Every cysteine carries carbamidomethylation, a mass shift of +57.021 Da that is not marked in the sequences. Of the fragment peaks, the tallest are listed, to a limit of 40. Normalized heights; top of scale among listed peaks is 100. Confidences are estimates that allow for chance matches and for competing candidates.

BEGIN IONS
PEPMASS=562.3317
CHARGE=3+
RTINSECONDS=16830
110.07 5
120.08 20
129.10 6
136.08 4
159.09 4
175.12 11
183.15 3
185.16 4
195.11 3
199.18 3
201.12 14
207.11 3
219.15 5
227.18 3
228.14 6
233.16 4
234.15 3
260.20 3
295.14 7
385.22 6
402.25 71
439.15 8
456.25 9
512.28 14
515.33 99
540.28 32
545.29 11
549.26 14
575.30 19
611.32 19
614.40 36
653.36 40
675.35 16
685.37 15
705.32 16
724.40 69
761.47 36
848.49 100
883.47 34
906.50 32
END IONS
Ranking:
1. IPSQNIAISFVLGGIR (98%)
Molecular formula: C77H129N21O21
Precursor mass error: +3.6 ppm
Share of listed intensity explained: 75%
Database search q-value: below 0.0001
Observed mass: 1683.973 Da
Stretches of unproven order: I1-N5, G13-I15
Peaks accounted for: 175.12: y1, 402.25: y4, 515.33: y5, 614.40: y6, 761.47: y7, 848.49: y8, 540.28: b5, 653.36: b6, 724.40: b7, 385.22: y4-NH3, 906.50: b9-H2O, 183.15: a2, 512.28: a5, 201.12: int. IS, 228.14: int. NI, 611.32: int. PSQNIA, 120.08: imm. F

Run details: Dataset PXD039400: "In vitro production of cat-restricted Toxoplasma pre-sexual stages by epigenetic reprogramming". Organisms in this study: Homo sapiens and Toxoplasma gondii RH. Sample conditions: strain: RH AP2XII-1 mAID / AP2XI-2 mAID; material: infected human foreskin fibroblast cells; genotype: AP2XII-1 and AP2XI-2 conditional double knockdown (auxin-inducible degron); treatment: indole-3-acetic acid (AP2 depletion); time: 48 h; medium: DMEM with 10% fetal bovine serum. Enzyme: trypsin. Acquired on Q Exactive HF.